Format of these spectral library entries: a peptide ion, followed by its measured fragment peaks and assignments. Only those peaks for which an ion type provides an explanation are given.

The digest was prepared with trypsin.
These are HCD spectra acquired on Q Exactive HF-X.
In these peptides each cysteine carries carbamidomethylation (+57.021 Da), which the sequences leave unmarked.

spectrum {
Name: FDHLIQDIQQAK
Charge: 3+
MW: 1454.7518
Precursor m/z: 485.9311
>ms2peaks
101.073 : 10% imm(Q)
110.073 : 8% imm(H)
120.083 : 100% imm(F)
129.104 : 89% y1-H2O
130.089 : 9% y1-NH3
147.115 : 16% y1
201.126 : 10% y2-NH3
263.106 : 33% b2
400.166 : 14% b3
456.263 : 8% y4-H2O
457.247 : 14% y4-NH3
474.273 : 12% y4
513.253 : 16% b4
626.338 : 9% b5
702.388 : 10% y6
869.425 : 7% b7
}
How sure: very high, 99%

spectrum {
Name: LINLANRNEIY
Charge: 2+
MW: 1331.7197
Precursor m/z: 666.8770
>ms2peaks
102.057 : 9% imm(E)
136.077 : 11% imm(Y)
182.084 : 24% y1
199.183 : 100% a2
200.142 : 20% int. IN-CO
215.142 : 56% int. EI-CO
227.179 : 45% b2
228.138 : 19% int. IN
243.137 : 45% int. EI
244.096 : 8% int. NE
295.169 : 10% y2
341.223 : 48% b3
519.795 : 16% b9²⁺
808.408 : 22% y6
879.444 : 44% y7
992.529 : 18% y8
1038.583 : 59% b9
1089.545 : 9% y9-NH3
1106.573 : 70% y9
}
How sure: very high, 99%

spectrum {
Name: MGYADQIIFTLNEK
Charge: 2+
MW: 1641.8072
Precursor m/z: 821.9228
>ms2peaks
104.055 : 13% imm(M)
120.083 : 22% imm(F)
129.104 : 9% y1-H2O
136.078 : 100% imm(Y)
147.115 : 12% y1
189.072 : 17% b2
193.100 : 8% int. GY-CO
221.095 : 8% int. GY
233.168 : 23% int. IF-CO
244.096 : 9% int. DQ
261.162 : 10% int. IF
292.133 : 8% int. GYA
315.134 : 7% int. ADQ
350.138 : 8% int. YAD
352.137 : 44% b3
373.177 : 8% y3-NH3
390.204 : 25% y3
423.176 : 8% b4
503.289 : 17% y4
538.205 : 12% b5
604.339 : 29% y5
666.261 : 7% b6
751.410 : 49% y6
779.351 : 10% b7
864.495 : 63% y7
977.579 : 28% y8
1088.619 : 10% y9-NH3
1105.643 : 17% y9
1220.670 : 26% y10
1291.709 : 21% y11
}
How sure: very high, 99%

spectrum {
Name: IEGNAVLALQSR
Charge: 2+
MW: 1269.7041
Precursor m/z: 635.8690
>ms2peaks
175.121 : 11% y1
215.142 : 100% a2
243.137 : 49% b2
372.155 : 13% int. EGNA
503.301 : 19% y4
574.339 : 36% y5
687.424 : 76% y6
786.497 : 43% y7
857.532 : 20% y8
1028.598 : 51% y10
1157.641 : 10% y11
}
How sure: very high, 99%